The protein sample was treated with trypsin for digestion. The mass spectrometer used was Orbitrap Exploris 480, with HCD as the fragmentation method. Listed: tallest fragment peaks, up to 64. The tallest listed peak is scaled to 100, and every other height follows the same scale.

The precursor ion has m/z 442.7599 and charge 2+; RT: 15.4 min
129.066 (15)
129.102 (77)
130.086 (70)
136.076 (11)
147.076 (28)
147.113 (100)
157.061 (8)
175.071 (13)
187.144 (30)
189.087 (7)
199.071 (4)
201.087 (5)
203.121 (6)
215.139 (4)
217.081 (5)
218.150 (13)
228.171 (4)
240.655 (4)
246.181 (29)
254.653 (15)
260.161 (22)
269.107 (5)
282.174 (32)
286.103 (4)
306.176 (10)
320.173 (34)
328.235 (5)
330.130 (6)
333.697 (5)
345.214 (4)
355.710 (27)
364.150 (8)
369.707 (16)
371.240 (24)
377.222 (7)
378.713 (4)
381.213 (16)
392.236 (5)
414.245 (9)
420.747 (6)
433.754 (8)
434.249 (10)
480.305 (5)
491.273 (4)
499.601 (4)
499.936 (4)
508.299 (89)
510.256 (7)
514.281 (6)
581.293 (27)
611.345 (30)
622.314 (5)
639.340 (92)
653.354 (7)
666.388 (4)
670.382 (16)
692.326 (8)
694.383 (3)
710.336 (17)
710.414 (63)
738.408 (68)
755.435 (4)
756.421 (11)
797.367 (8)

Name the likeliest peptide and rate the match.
{"TLRHMVK": "99%"}

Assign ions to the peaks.
147.113 -> y1 +K; 246.181 -> y2 +V; 377.222 -> y3 +M; 514.281 -> y4 +H; 670.382 -> y5 +R; 392.236 -> y6(2+) +L; 215.139 -> b2 +TL; 371.240 -> b3 +R; 508.299 -> b4 +H; 254.653 -> b4(2+); 639.340 -> b5 +M; 320.173 -> b5(2+); 738.408 -> b6 +V; 369.707 -> b6(2+); 129.102 -> y1-H2O; 130.086 -> y1-NH3; 228.171 -> y2-H2O; 653.354 -> y5-NH3; 491.273 -> b4-NH3; 622.314 -> b5-NH3; 187.144 -> a2; 480.305 -> a4; 611.345 -> a5; 710.414 -> a6; 433.754 -> precursor-H2O(2+); 434.249 -> precursor-NH3(2+); 269.107 -> int HM

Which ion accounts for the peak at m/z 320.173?
Assignment for m/z 320.173: b5(2+), i.e. the first 5 residues (TLRHM), charge 2+.

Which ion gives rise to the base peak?
You are looking at y1 at m/z 147.113, which corresponds to the last residue (K), charge 1+.

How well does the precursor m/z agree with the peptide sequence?
Computed m/z 442.7604, giving -1.1 ppm error.

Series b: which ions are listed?
b2, b3, b4, b5 and b6.